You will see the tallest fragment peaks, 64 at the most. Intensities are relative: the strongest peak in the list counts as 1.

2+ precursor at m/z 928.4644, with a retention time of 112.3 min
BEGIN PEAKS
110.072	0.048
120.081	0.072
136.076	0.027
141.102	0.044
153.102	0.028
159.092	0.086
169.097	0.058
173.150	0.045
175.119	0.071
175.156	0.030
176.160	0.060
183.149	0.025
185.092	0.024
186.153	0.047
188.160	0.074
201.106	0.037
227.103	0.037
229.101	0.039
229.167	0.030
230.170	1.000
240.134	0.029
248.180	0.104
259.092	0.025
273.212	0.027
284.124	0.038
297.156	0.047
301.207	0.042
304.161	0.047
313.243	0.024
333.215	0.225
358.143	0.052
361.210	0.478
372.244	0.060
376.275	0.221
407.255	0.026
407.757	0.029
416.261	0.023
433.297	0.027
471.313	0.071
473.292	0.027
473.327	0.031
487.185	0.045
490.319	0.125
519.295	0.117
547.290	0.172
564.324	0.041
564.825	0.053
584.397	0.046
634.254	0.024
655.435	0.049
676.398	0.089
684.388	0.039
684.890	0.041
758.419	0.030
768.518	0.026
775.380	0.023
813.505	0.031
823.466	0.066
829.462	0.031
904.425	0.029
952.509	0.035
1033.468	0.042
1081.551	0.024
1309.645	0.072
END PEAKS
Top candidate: (+229.16)-MWPMEEFWNK(+229.16) (99%)
PTMs: a TMT 6/10/11-plex tag on the N-terminus and a TMT 6/10/11-plex tag on K10; Elemental formula: C82[13C]8H128N16[15N]2O20S2; Theoretical neutral mass: 1854.9203 Da; Explained intensity: 63%; Backbone bonds with an ion: 8 of 9; Protein match: E3 ubiquitin-protein ligase Topors (TOPORS, A0A9L0S651); Residues: 40-49; Organism: Equus caballus; Measured neutral mass: 1854.914 Da
Interpreted peaks:
120.08	immonium F
159.09	immonium W
230.17	intact tag
333.22	a1
358.14	PME internal
361.21	b1
376.28	y1
473.29	y2-NH3
487.19	PMEE internal
490.32	y2
519.30	a2
547.29	b2
634.25	PMEEF internal
676.40	y3
775.38	b4
823.47	y4
904.43	b5
952.51	y5
1033.47	b6
1081.55	y6
1309.65	y8

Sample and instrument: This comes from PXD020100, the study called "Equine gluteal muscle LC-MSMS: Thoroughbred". Source species: Equus caballus. Sample details: strain: Thoroughbred; material: gluteus medius muscle; mixed groups: 5 RER-susceptible and 5 control horses in one TMT11 multiplex. Peptides were generated by digestion with trypsin. The mass spectrometer used for acquisition was Q Exactive HF.